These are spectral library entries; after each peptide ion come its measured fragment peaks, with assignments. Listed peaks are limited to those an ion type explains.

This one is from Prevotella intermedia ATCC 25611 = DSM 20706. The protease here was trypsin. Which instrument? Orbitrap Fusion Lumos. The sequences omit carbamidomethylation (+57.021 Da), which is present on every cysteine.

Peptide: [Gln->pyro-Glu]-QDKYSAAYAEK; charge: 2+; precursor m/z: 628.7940
102.055 0.163 (Imm-E)
129.102 0.964 (y1-H2O+)
130.086 0.176 (y1-NH3+)
136.076 0.392 (Imm-Y)
147.113 0.401 (y1+)
244.129 0.101 (DK internal)
258.145 0.242 (y2-H2O+)
276.155 0.260 (y2+)
337.151 0.170 (b3-H2O+)
347.193 0.348 (y3+)
355.161 0.125 (b3+)
490.230 0.288 (a4+)
500.214 0.251 (b4-H2O+)
510.256 0.230 (y4+)
515.764 0.135 (y9++)
518.225 0.514 (b4+)
581.293 0.273 (y5+)
605.257 0.122 (b5+)
619.789 0.139 (precursor-H2O++)
620.285 0.164 (precursor-NH3++)
652.330 0.304 (y6+)
739.362 1.000 (y7+)
747.331 0.178 (b7+)
902.425 0.481 (y8+)
910.393 0.133 (b8+)
ID confidence: 0.99

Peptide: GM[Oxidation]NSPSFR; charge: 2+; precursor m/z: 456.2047
120.080 0.066 (Imm-F)
141.065 0.236 (b2-CH4SO+)
175.118 0.321 (y1+)
202.081 0.077 (NS internal)
205.064 0.447 (b2+)
255.108 0.080 (b3-CH4SO+)
288.151 0.060 (y5-H2O++)
409.219 0.124 (y3+)
424.206 0.267 (precursor-CH4SO++)
489.244 0.099 (y4-NH3+)
506.272 0.850 (y4+)
575.293 0.083 (y5-H2O+)
593.304 0.367 (y5+)
689.335 0.116 (y6-H2O+)
690.320 0.270 (y6-NH3+)
707.346 1.000 (y6+)
ID confidence: 0.99